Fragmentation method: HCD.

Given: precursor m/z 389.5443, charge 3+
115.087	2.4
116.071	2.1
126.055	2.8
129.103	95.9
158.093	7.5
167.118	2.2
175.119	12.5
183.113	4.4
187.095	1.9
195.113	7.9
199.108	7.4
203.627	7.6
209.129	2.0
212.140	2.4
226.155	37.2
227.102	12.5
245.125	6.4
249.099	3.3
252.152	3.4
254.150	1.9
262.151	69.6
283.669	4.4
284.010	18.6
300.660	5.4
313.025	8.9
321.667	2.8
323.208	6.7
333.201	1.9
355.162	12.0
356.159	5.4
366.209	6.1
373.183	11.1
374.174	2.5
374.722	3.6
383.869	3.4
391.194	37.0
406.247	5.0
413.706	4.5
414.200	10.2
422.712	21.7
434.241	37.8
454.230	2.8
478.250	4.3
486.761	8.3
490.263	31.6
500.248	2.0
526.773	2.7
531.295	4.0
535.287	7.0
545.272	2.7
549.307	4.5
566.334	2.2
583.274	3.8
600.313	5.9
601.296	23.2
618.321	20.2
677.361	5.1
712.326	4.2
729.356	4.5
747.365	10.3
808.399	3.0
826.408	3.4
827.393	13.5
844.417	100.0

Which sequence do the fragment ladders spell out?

Precursor m/z = 389.5443, charge = 3+, neutral mass = 1165.611 Da.

y series (read from the C-terminus; start 19.018, water plus a proton):
y1 175.119: +156.101 = R
y2 262.151: +87.032 = S
y3 391.194: +129.043 = E
y4 490.263: +99.069 = V
y5 618.321: +128.058 = Q
y6 747.365: +129.044 = E
y7 844.417: +97.052 = P
Last y -> MH+ (whole peptide): 322.20 = an unread stretch

Stepping through the b ions from the N-terminus, beginning from a proton (1.007):
b2 195.113: +194.106 = a gap consistent with P + P
b3 323.208: +128.095 = K
b5 549.307: +226.099 = a gap that fits E + P (order open)
b6 677.361: +128.054 = Q

That gives [gap 194.106]KPEQVESR; these steps do not settle the rest.

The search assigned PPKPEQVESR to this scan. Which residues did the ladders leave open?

The gap of 194.106 is PP, calculated 194.106.
Peptide mass: 1165.609 Da (calculated).

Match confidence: 99%
Annotation:
mz,ion
158.093,y1-NH3
167.118,a2
175.119,y1
187.095,y3-H2O++
195.113,b2
199.108,int(PE-CO)
226.155,int(PK)
227.102,int(PE)
245.125,y2-NH3
262.151,y2
300.660,y5-H2O++
323.208,b3
355.162,int(PEQ)
373.183,y3-H2O
383.869,prec-NH3+++
391.194,y3
413.706,y7-H2O++
414.200,y7-NH3++
422.712,y7++
454.230,int(PEQV)
478.250,y8-NH3++
486.761,y8++
490.263,y4
526.773,y9-NH3++
531.295,b5-H2O
535.287,y9++
549.307,b5
583.274,int(PEQVE)
600.313,y5-H2O
601.296,y5-NH3
618.321,y5
677.361,b6
729.356,y6-H2O
747.365,y6
826.408,y7-H2O
827.393,y7-NH3
844.417,y7